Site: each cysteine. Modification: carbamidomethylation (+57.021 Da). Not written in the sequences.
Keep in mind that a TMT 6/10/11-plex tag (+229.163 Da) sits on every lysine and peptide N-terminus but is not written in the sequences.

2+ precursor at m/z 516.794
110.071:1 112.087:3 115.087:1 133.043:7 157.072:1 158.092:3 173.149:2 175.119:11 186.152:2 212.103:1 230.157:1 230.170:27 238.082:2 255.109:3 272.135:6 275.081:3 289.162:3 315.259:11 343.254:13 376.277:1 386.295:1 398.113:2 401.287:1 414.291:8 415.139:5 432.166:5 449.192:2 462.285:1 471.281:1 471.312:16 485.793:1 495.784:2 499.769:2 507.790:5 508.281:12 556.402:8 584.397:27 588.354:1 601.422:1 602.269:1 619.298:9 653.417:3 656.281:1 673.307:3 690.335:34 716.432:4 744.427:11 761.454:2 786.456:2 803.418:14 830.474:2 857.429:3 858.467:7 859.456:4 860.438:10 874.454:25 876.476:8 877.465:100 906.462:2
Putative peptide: IAGLCNR
ID confidence: 0.99
PTMs: only the fixed ones | Formula: C40[13C]4H78N13[15N]O12S | Calculated monoisotopic mass: 1031.5749 Da | Explained intensity: 54% | Bonds covered: 6 of 6 | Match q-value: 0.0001 | Order taken from the database: none
Ion assignments:
110.071 1 ?
112.087 3 immonium R-NH3
115.087 1 ?
133.043 7 immonium C(cam)
157.072 1 ?
158.092 3 y1-NH3
173.149 2 ?
175.119 11 y1
186.152 2 ?
212.103 1 ?
230.157 1 ?
230.170 27 intact tag
238.082 2 ?
255.109 3 ?
272.135 6 y2-NH3
275.081 3 internal CN
289.162 3 y2
315.259 11 a1
343.254 13 b1
376.277 1 ?
386.295 1 a2
398.113 2 ?
401.287 1 ?
414.291 8 b2
415.139 5 ?
432.166 5 y3-NH3
449.192 2 y3
462.285 1 ?
471.281 1 ?
471.312 16 b3
485.793 1 ?
495.784 2 ?
499.769 2 ?
507.790 5 parent-H2O^2
508.281 12 parent-NH3^2
556.402 8 a4
584.397 27 b4
588.354 1 ?
601.422 1 ?
602.269 1 y5-NH3
619.298 9 y5
653.417 3 ?
656.281 1 ?
673.307 3 y6-NH3
690.335 34 y6
716.432 4 a5
744.427 11 b5
761.454 2 ?
786.456 2 ?
803.418 14 ?
830.474 2 a6
857.429 3 ?
858.467 7 b6
859.456 4 ?
860.438 10 ?
874.454 25 ?
876.476 8 ?
877.465 100 ?
906.462 2 ?

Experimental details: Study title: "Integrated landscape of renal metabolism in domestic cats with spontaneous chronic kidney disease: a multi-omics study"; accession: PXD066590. The biological material was derived from Felis catus. Experimental condition: material: kidney medulla. The digest was prepared with trypsin. Data were collected on Orbitrap Fusion Lumos.